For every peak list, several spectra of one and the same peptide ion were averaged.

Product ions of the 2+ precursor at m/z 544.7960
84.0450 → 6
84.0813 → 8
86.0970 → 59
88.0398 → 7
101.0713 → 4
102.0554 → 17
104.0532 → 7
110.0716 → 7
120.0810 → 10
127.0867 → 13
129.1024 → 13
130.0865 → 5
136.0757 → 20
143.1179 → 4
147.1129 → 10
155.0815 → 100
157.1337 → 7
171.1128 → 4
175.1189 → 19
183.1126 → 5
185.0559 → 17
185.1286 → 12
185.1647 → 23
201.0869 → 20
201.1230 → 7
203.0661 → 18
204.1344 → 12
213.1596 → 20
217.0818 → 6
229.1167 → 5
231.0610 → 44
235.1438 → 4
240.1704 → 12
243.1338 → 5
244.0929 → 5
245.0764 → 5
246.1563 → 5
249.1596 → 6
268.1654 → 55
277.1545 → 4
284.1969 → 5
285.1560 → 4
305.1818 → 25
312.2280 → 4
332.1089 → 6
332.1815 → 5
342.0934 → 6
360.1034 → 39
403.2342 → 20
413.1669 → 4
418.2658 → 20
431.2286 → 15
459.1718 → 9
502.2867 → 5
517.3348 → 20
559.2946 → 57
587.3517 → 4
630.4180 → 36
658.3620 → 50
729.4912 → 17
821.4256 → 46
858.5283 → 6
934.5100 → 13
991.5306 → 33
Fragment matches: imm. Q-NH3 (84.0450), imm. L/I (86.0970), imm. Q (101.0713), a2 (127.0867), imm. Y (136.0757), int. GL-CO (143.1179), b2 (155.0815), int. GL (171.1128), y1 (175.1189), a3 (240.1704), y2 (246.1563), int. LY-CO (249.1596), b3 (268.1654), int. LY (277.1545), int. VGQ (285.1560), a4 (403.2342), b4 (431.2286), y5 (559.2946), y6 (658.3620), y7 (821.4256), y8 (934.5100), y9 (991.5306)
Proposed sequence: PGLYVGQQAR (confident)
Formula: C48H77N15O14; Calculated monoisotopic mass: 1087.5774 Da; Matched intensity: 52%; Bond coverage: 7 of 9; Species: Escherichia coli

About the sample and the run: Source species: Escherichia coli. MS2 fragmentation method: HCD.